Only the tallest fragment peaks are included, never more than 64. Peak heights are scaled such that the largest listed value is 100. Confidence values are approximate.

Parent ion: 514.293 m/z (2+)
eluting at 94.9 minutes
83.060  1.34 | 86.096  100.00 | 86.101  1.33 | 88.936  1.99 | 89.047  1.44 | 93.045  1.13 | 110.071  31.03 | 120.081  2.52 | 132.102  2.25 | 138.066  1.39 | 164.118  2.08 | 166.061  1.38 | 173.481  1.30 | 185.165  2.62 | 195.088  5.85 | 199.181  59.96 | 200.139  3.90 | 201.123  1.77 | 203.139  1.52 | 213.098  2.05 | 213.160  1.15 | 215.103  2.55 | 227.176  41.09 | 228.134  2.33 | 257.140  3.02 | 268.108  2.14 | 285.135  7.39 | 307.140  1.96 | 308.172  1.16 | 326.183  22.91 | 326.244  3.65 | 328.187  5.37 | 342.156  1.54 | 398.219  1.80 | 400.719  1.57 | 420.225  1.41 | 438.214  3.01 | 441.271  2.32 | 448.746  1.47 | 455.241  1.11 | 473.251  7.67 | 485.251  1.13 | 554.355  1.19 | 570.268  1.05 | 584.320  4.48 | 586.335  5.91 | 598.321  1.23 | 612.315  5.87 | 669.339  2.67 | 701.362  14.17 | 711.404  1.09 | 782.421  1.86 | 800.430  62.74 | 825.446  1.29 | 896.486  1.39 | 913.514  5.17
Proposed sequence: NILEQINAL
Conf.: probable
Next best: NIEIQNIAI, outside chance
The fragments do not clearly separate these candidates.
Mods: none
Calculated mass: 1026.5710 Da
Explained intensity: 25%
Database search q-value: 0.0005
Protein match: Elongation factor-like GTPase 1 (EFL1, Q7Z2Z2)
Organism: Homo sapiens
Observed mass: 1026.571 Da
Order taken from the database: N1-I2, L3-Q5
Fragment ions (best match): 86.096 -> imm(L/I); 132.102 -> y1; 200.139 -> a2; 203.139 -> y2; 228.134 -> b2; 598.321 -> b5; 711.404 -> b6; 825.446 -> b7; 896.486 -> b8
Probably mixed in: IIVDIFHGL/2 at m/z 513.80, with 227.176 -> b2; 326.183 -> y3; 326.244 -> b3; 441.271 -> b4; 473.251 -> y4; 554.355 -> b5; 586.335 -> y5; 701.362 -> y6; 800.430 -> y7; 913.514 -> y8

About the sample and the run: The biological material was derived from Homo sapiens. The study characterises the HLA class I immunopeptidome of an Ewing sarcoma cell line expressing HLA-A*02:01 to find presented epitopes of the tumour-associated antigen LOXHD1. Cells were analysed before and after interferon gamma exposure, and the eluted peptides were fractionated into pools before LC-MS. Sample conditions: run type: fraction series; strain: SK-N-MC expressing HLA-A*02:01; material: cells; health: Ewing sarcoma; treatment: interferon gamma; dose: 100 IU/mL; time: 24 h; extract: HLA class I peptides (bb7.2 immunoprecipitation); fraction: 10. The samples were not digested with a protease. The fragmentation method was HCD, and the measurements were made on Orbitrap Fusion.